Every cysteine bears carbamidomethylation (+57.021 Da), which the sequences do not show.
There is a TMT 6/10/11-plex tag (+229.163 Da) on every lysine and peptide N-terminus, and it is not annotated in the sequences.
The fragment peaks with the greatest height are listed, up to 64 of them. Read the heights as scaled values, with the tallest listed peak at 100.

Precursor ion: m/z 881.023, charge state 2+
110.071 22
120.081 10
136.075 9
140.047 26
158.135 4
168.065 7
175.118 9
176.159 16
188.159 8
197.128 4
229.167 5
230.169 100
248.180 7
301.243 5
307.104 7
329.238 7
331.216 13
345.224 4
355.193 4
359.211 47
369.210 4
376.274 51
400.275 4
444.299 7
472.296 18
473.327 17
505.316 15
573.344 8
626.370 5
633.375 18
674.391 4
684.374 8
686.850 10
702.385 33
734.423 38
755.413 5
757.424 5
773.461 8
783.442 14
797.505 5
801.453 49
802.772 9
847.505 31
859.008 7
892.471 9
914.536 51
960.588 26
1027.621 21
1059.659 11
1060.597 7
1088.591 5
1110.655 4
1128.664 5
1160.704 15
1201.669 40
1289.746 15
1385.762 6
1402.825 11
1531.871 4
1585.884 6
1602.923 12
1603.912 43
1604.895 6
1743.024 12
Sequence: ELETVIITQEK, probability 99%
Chemical formula: C73[13C]8H139N15[15N]2O25 | Matched intensity: 63% | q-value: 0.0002 | Protein: Spectrin beta chain (NEMVEDRAFT_v1g165235, A7S1C0) | Organism: Nematostella vectensis | Residues the ladder does not order: none
What each peak is:
110.071 22 unknown
120.081 10 unknown
136.075 9 unknown
140.047 26 unknown
158.135 4 unknown
168.065 7 unknown
175.118 9 unknown
176.159 16 unknown
188.159 8 unknown
197.128 4 unknown
229.167 5 unknown
230.169 100 tag ion
248.180 7 unknown
301.243 5 unknown
307.104 7 unknown
329.238 7 unknown
331.216 13 a1
345.224 4 unknown
355.193 4 unknown
359.211 47 b1
369.210 4 unknown
376.274 51 y1
400.275 4 unknown
444.299 7 a2
472.296 18 b2
473.327 17 unknown
505.316 15 y2
573.344 8 a3
626.370 5 unknown
633.375 18 y3
674.391 4 a4
684.374 8 b4-H2O
686.850 10 unknown
702.385 33 b4
734.423 38 y4
755.413 5 unknown
757.424 5 unknown
773.461 8 a5
783.442 14 b5-H2O
797.505 5 unknown
801.453 49 b5
802.772 9 unknown
847.505 31 y5
859.008 7 unknown
892.471 9 unknown
914.536 51 b6
960.588 26 y6
1027.621 21 b7
1059.659 11 y7
1060.597 7 unknown
1088.591 5 unknown
1110.655 4 b8-H2O
1128.664 5 b8
1160.704 15 y8
1201.669 40 unknown
1289.746 15 y9
1385.762 6 b10
1402.825 11 y10
1531.871 4 unknown
1585.884 6 unknown
1602.923 12 unknown
1603.912 43 unknown
1604.895 6 unknown
1743.024 12 unknown

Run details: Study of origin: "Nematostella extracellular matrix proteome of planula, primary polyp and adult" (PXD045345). The sample was sourced from Nematostella vectensis. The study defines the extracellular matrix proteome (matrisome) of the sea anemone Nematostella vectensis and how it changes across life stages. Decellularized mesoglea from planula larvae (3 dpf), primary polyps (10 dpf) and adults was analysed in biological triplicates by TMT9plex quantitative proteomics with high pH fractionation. Recorded for this sample: material: decellularized mesoglea (extracellular matrix). Enzyme used for proteolysis: trypsin. Acquired on Q Exactive.